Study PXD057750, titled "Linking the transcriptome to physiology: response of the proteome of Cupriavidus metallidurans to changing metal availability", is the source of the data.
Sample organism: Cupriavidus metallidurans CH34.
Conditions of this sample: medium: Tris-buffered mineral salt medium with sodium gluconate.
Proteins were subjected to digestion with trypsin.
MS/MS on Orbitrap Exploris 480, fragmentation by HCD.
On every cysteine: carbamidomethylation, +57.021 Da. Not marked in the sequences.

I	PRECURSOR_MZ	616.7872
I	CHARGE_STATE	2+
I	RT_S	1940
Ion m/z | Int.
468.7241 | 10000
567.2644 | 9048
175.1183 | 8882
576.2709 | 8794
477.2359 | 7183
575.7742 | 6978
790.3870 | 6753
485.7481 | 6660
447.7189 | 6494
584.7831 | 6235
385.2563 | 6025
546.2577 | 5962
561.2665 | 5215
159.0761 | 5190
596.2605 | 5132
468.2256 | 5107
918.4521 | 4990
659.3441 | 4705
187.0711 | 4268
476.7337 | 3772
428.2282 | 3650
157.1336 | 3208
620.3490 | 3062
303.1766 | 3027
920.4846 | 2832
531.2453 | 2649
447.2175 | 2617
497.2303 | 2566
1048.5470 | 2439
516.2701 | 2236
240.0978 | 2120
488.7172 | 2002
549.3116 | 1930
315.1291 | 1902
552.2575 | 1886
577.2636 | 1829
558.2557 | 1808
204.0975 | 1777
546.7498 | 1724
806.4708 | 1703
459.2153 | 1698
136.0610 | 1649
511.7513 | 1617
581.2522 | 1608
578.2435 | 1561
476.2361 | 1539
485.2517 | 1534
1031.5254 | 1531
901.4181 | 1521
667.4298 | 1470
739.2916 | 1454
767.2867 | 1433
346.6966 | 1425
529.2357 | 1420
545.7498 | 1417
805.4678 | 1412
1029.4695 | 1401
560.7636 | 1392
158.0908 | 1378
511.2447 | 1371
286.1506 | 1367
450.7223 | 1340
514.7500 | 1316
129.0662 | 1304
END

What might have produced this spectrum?
DAQQMLNEQR
Chance of being right: 0.99

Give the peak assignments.
158.0908 -> y1-NH3+, 159.0761 -> a2+, 175.1183 -> y1+, 187.0711 -> b2+, 286.1506 -> y2-NH3+, 303.1766 -> y2+, 315.1291 -> b3+, 450.7223 -> y7-H2O++, 514.7500 -> y8-H2O++, 529.2357 -> y4-NH3+, 546.2577 -> y4+, 659.3441 -> y5+, 790.3870 -> y6+, 901.4181 -> y7-NH3+, 918.4521 -> y7+, 1029.4695 -> y8-NH3+